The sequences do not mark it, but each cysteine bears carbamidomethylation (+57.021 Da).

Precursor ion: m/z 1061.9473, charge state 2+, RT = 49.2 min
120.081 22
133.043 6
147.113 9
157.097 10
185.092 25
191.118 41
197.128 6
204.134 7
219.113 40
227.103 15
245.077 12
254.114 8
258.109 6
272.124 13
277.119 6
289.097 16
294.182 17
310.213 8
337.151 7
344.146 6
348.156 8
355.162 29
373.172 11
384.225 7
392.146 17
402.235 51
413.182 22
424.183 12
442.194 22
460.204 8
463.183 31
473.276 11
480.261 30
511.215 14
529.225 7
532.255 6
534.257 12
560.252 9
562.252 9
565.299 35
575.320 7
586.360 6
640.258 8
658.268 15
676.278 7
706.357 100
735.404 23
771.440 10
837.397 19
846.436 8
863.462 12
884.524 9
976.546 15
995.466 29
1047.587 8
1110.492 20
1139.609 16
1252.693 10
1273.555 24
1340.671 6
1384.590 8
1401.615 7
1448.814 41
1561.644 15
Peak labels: y5+ 706.357; a2+ 191.118; b2+ 219.113; b4+ 463.183; y3+ 480.261; y8+ 995.466; y10+ 1273.555; imm. F 120.081; internal PEW 413.182; y9+ 1110.492; y6+ 837.397; y2+ 294.182; internal FED 392.146; internal CQ 289.097; y12+ 1561.644; internal PE 227.103; internal ED 245.077; a5+ 534.257; b5+ 562.252; y1+ 147.113; internal PEWF 560.252; b3+ 348.156; y11-NH3+ 1384.590; y11+ 1401.615; internal FE 277.119; internal EDV 344.146; imm. C(cam) 133.043
Match: AFEDVCQYDGTMPEWFK [0.99]
Modified residues: only the fixed ones | Observed mass: 2121.880 Da

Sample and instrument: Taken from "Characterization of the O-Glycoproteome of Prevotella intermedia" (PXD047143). The sample was taken from Prevotella intermedia ATCC 25611 = DSM 20706. The protease here was trypsin. Acquired on Orbitrap Fusion Lumos with HCD.